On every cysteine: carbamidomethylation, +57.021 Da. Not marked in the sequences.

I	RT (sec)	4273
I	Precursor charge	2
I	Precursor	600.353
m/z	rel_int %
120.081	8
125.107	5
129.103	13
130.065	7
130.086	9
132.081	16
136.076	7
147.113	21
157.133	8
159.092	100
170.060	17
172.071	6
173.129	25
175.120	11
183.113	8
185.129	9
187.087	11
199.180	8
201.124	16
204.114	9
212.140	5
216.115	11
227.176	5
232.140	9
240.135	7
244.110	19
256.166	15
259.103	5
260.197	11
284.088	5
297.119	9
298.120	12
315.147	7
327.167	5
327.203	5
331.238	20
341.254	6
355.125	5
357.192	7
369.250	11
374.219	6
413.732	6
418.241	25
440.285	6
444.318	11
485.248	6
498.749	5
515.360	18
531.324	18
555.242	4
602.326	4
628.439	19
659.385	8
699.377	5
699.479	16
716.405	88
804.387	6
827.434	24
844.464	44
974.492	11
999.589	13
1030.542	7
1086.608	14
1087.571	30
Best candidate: LSGNEAIAIAIK
Match confidence: high, 99%
Not ruled out: none
Modifications: none
Share of listed intensity explained: 29%
Backbone bonds with an ion: 9 of 11
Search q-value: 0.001
Observed mass: 1198.691 Da
Residues whose order the peaks leave open: G3-E5
Annotation: 147.113 [y1], 260.197 [y2], 331.238 [y3], 444.318 [y4], 515.360 [y5], 628.439 [y6], 699.479 [y7], 999.589 [y10], 1086.608 [y11], 201.124 [b2], 129.103 [y1-H2O], 130.086 [y1-NH3], 183.113 [b2-H2O], 240.135 [b3-H2O], 555.242 [b6-NH3], 173.129 [a2], 256.166 [internal AIA], 259.103 [internal SGN], 369.250 [internal AIAI]

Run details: Sample details: organism: Clostridium kluyveri-dominated enrichment culture; material: cell pellet; medium: mineral medium. Digestion of the proteins employed trypsin. For these measurements the instrument was Q Exactive and fragmentation was done by HCD.